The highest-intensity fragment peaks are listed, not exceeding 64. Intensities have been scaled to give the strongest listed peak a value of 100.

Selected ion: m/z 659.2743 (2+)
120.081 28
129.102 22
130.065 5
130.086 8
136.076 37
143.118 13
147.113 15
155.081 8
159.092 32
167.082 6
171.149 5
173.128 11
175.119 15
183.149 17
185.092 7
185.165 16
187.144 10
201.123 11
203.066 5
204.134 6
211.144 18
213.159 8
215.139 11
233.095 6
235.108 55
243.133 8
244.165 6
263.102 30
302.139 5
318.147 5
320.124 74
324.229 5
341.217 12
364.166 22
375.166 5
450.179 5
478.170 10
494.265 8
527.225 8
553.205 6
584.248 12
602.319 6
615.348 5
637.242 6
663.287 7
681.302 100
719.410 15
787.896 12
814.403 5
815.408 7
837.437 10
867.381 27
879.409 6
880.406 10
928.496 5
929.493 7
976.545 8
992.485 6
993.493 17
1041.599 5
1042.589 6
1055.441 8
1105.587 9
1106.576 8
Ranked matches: {"DFGMWPGYC(cam)GK": 0.99}
Monoisotopic mass: 1316.5318 Da; Error: +1.7 ppm; Explained intensity: 57%; Bonds covered: 9 of 10; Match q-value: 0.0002
Fragment ions: y1 147.113; y2 204.134; y3 364.166; y4 527.225; y5 584.248; y6 681.302; y7 867.381; y9 1055.441; b2 263.102; b3 320.124; b5 637.242; y1-18 129.102; y1-17 130.086; a2 235.108; internal PG 155.081; internal PGY 318.147; imm F 120.081; imm Y 136.076; imm W 159.092

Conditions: Conditions of this sample: organism: Metallosphaera javensis; material: whole cells; treatment: none (host monoculture). The protease here was trypsin. The spectra come from Orbitrap Exploris 480, and fragmentation was by HCD.